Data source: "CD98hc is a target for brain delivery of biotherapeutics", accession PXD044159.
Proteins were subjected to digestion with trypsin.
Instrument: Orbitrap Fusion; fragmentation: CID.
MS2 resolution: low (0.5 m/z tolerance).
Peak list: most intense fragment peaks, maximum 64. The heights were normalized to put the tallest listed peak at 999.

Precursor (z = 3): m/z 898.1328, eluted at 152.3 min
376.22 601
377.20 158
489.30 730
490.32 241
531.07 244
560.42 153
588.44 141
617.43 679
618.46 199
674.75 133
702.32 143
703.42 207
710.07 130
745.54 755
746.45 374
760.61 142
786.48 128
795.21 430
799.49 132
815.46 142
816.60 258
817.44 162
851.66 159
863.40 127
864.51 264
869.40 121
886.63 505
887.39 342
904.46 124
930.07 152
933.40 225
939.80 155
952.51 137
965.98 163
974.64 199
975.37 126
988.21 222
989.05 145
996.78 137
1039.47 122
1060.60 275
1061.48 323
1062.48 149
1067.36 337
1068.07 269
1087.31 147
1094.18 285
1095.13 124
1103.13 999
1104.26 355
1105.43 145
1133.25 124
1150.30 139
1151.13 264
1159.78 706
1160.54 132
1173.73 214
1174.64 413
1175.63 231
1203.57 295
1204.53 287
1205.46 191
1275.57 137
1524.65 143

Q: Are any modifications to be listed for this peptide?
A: Yes. The peptide carries the following: a TMT 6/10/11-plex tag on K25.

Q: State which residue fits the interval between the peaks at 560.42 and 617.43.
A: Subtraction gives 57.01, which matches the residue mass of glycine (G) (57.02).

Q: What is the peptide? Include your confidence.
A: VSNGAGTMSVSLVADENPFAQGALK[TMT6plex] - 99%

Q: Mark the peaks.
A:
- y5 or y12^2+, 745.54
- y2, 489.30
- y4, 617.43
- y1, 376.22
- y13^2+, 795.21
- y9, 1174.64
- b22^2+, 1067.36
- b13, 1203.57
- y8, 1060.60
- y6, 816.60
- y2 isotope, 490.32
- y9 isotope, 1175.63
- y17^2+, 988.21
- b20^2+, 974.64
- y4 isotope, 618.46
- y6 isotope, 817.44
- y14^2+, 851.66
- y1 isotope, 377.20
- y3, 560.42
- b19-18^2+, 930.07
- y6-17, 799.49
- y11^2+, 710.07
- b10, 904.46

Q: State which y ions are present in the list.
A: y1, y2, y3, y4, y6, y8, y9, y11, y13, y14 and y17.

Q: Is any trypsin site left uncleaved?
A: None present.

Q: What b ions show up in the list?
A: b10, b13, b20 and b22.